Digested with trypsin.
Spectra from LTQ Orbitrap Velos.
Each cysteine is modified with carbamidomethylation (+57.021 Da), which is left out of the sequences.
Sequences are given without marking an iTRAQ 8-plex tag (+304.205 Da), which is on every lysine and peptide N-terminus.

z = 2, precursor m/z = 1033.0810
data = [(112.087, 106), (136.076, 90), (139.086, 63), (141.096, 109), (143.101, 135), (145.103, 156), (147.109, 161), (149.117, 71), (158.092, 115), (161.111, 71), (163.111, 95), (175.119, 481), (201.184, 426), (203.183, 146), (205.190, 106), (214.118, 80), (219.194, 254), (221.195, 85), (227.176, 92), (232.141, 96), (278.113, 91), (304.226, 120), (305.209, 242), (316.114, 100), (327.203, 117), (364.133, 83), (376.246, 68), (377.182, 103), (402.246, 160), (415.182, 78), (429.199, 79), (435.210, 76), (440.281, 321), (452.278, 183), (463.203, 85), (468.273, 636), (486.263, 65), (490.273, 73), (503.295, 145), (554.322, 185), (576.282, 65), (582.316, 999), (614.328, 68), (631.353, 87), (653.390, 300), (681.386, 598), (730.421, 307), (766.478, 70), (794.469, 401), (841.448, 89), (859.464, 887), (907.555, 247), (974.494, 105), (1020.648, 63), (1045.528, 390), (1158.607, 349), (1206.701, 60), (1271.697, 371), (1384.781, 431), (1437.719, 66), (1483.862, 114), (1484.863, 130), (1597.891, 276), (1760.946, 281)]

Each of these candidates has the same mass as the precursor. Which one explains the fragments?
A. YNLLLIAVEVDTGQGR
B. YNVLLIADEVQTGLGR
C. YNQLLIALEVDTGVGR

Best fit: B

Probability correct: 0.99
Labelled peaks:
- 112.087: imm R-NH3
- 136.076: imm Y
- 158.092: y1-NH3
- 175.119: y1
- 214.118: internal NV
- 227.176: internal LL
- 232.141: y2
- 316.114: internal ADE
- 327.203: internal NVL
- 402.246: y4
- 415.182: internal ADEV
- 429.199: internal IADE
- 440.281: a1
- 468.273: b1
- 486.263: y5-NH3
- 503.295: y5
- 554.322: a2
- 582.316: b2
- 614.328: y6-NH3
- 631.353: y6
- 653.390: a3
- 681.386: b3
- 730.421: y7
- 766.478: a4
- 794.469: b4
- 841.448: y8-H2O
- 859.464: y8
- 907.555: b5
- 974.494: y9
- 1020.648: b6
- 1045.528: y10
- 1158.607: y11
- 1206.701: b8
- 1271.697: y12
- 1384.781: y13
- 1483.862: y14
- 1484.863: y14 iso1
- 1597.891: y15